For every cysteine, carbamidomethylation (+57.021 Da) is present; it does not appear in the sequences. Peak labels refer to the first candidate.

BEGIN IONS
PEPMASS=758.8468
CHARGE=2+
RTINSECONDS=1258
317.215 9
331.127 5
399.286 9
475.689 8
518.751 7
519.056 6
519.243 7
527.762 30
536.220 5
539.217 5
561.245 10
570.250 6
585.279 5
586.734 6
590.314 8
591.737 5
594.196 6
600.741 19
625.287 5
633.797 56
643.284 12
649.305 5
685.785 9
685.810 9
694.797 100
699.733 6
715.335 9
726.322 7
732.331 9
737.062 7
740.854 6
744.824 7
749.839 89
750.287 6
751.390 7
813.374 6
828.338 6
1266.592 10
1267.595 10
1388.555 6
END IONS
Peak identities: 749.839 [precursor-H2O^2+] | 633.797 [y12^2+] | 527.762 [y10^2+] | 1267.595 [y12 M+1] | 1266.592 [y12] | 317.215 [y3] | 715.335 [y13^2+] | 590.314 [y6] | 519.243 [y10-NH3^2+] | 518.751 [y10-H2O^2+] | 828.338 [y8] | 625.287 [y12-NH3^2+] | 585.279 [y11^2+]
Proposed sequence: SYPDILAESGEIGK + a calcium ion in place of two protons (+37.947 Da) (site open), probability 90%
Source protein: Peptidase A1 domain-containing protein (DAPK24_013060, A0AAV5QZR7)
Taxon: Pichia kluyveri
Neutral mass: 1515.679 Da

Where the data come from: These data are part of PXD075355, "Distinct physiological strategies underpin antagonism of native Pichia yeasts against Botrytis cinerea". The study covers Pichia kudriavzevii and Pichia kluyveri. Tryptic peptides (200 ng) separated on nanoElute C18 column with 20-min gradient; timsTOF Pro 2, DDA-PASEF, m/z 100–1700, label-free; identification with PEAKS. Experimental condition: material: cells from culture; treatment: mono-culture. Digest: trypsin. Recorded on timsTOF Pro.